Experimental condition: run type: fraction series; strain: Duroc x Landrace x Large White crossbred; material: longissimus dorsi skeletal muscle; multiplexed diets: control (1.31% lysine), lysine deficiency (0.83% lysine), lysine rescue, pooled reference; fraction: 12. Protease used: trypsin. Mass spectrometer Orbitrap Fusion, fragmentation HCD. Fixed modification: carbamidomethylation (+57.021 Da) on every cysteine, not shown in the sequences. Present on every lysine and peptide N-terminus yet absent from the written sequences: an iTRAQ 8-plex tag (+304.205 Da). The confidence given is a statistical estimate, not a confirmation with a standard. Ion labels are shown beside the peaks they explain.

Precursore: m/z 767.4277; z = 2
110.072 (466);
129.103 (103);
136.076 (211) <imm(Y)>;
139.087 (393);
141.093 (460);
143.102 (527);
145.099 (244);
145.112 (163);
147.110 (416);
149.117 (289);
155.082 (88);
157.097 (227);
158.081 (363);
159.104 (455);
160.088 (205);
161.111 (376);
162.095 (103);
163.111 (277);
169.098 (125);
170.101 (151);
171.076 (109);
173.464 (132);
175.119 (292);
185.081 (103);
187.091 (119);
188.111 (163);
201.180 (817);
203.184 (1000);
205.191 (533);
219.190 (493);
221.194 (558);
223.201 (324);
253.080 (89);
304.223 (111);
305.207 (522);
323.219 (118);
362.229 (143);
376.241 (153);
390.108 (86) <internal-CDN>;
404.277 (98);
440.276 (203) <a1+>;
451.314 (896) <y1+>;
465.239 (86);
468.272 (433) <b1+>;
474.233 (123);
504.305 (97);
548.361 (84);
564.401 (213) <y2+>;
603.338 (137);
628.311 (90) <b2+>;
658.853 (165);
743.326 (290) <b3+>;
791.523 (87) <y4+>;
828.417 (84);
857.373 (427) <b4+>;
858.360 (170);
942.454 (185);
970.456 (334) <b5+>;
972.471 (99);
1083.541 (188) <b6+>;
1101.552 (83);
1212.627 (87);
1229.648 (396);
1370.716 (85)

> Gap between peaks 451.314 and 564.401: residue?
The gap amounts to 113.087; the matching residue is leucine or isoleucine (L/I) at residue mass 113.084.

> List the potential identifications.
YCDNLLK (prob. 0.98)

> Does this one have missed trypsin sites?
Missed sites: 0.

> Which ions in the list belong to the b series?
b1, b2, b3, b4, b5 and b6.

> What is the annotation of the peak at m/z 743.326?
The annotation at m/z 743.326 is b3+, which stands for the first 3 residues (YCD), charge 1+.